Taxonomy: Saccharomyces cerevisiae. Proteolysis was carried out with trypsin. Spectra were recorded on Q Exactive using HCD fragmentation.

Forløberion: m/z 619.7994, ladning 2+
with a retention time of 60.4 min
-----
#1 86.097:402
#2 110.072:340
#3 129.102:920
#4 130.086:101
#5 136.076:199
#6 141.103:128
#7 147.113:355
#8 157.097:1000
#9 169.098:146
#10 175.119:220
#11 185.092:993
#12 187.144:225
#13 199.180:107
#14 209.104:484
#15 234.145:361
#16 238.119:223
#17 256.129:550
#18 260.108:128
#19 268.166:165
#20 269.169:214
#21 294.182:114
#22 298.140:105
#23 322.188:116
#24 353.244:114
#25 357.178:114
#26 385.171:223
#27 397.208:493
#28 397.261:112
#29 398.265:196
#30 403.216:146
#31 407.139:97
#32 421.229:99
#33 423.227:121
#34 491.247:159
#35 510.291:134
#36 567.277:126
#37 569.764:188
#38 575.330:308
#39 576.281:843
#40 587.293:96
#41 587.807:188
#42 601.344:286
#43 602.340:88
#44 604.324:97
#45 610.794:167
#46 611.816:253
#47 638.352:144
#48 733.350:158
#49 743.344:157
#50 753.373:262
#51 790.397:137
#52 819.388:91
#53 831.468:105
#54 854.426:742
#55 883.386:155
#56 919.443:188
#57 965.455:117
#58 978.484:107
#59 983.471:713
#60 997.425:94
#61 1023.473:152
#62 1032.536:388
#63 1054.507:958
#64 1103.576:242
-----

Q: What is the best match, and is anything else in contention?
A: SPAETDQIYSK (prob. 99%)

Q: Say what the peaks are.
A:
ion	m/z
y(1)+	147.113
y(2)+	234.145
y(3)+	397.208
y(4)+	510.291
y(5)+	638.352
y(6)+	753.373
y(7)+	854.426
y(8)+	983.471
y(9)+	1054.507
y(10)++	576.281
b(2)+	185.092
b(3)+	256.129
b(4)+	385.171
y(1)-H2O+	129.102
y(1)-NH3+	130.086
y(8)-H2O+	965.455
y(10)-H2O++	567.277
b(3)-H2O+	238.119
a(2)+	157.097
a(4)+	357.178
precursor-H2O++	610.794
int PA-CO	141.103
int PA	169.098
int PAE	298.140
imm(L/I)	86.097
imm(Y)	136.076

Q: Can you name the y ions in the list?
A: y1, y2, y3, y4, y5, y6, y7, y8, y9 and y10.

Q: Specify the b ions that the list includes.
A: b2, b3 and b4.

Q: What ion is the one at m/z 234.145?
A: m/z 234.145 is due to y(2)+, that is, the last 2 residues (SK), charge 1+.